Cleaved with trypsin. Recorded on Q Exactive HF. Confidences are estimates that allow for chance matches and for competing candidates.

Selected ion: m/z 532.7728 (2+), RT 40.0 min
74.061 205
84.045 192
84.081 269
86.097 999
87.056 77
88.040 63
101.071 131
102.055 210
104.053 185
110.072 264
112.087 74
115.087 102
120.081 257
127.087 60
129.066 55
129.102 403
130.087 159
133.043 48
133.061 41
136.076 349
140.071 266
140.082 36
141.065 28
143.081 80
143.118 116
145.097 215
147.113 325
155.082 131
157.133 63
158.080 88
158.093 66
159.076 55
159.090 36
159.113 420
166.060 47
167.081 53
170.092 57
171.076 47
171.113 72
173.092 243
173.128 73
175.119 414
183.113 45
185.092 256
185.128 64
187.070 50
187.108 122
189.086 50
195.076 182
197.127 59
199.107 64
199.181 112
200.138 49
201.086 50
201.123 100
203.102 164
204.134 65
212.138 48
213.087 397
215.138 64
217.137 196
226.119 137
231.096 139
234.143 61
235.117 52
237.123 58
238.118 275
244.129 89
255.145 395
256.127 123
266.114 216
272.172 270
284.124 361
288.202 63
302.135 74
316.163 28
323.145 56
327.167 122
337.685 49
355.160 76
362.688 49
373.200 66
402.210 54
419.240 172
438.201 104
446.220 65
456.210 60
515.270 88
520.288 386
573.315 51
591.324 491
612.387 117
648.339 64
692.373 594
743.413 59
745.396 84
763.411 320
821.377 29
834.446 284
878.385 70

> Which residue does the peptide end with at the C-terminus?
Arginine, i.e. R.

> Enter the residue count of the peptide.
Residue count: 10.

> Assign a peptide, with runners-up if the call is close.
* ETAATATFPR - 0.99

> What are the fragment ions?
175.12 y1, 272.17 y2, 419.24 y3, 520.29 y4, 591.32 y5, 692.37 y6, 763.41 y7, 834.45 y8, 231.10 b2, 302.14 b3, 158.09 y1-NH3, 255.15 y2-NH3, 402.21 y3-NH3, 573.32 y5-H2O, 337.69 y6-H2O²⁺, 745.40 y7-H2O, 373.20 y7-H2O²⁺, 213.09 b2-H2O, 284.12 b3-H2O, 355.16 b4-H2O, 456.21 b5-H2O, 102.06 a1, 203.10 a2, 226.12 internal TAA-H2O, 244.13 internal TAA, 74.06 immonium T, 84.05 immonium E-H2O, 112.09 immonium R-NH3, 120.08 immonium F

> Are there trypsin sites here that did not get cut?
None present.